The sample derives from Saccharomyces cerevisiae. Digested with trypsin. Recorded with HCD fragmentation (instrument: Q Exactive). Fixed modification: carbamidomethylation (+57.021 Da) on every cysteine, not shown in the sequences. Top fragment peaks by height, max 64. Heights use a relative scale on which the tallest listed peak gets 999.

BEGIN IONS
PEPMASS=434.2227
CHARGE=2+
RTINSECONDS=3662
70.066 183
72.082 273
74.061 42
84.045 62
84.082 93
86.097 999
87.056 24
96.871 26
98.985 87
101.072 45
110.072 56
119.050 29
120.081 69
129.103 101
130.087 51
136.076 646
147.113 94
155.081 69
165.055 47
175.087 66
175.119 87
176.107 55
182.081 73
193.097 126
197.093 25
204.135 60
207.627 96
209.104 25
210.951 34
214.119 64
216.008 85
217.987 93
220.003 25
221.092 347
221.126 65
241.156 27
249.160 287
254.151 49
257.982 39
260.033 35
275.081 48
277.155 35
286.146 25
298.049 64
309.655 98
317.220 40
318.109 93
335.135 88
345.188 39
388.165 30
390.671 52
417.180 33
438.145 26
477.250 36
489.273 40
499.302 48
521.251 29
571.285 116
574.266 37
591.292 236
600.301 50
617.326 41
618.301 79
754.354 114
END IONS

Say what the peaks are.
  84.082 Imm-K-NH3
  86.097 Imm-L/I
  87.056 Imm-N
  129.103 y1-H2O
  130.087 y1-NH3
  136.076 Imm-Y
  147.113 y1
  204.135 y2
  249.160 a2
  275.081 NC internal
  277.155 b2
  317.220 y3
  388.165 NCI internal
  438.145 YNC internal
  477.250 y4
  574.266 y5-NH3
  591.292 y5
  754.354 y6

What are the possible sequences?
LYNCIGK
Estimated confidence: very strong, 99%
Not ruled out: nothing close

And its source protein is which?
Bud site selection protein 22 (BUD22, Q04347), residues 39 to 45.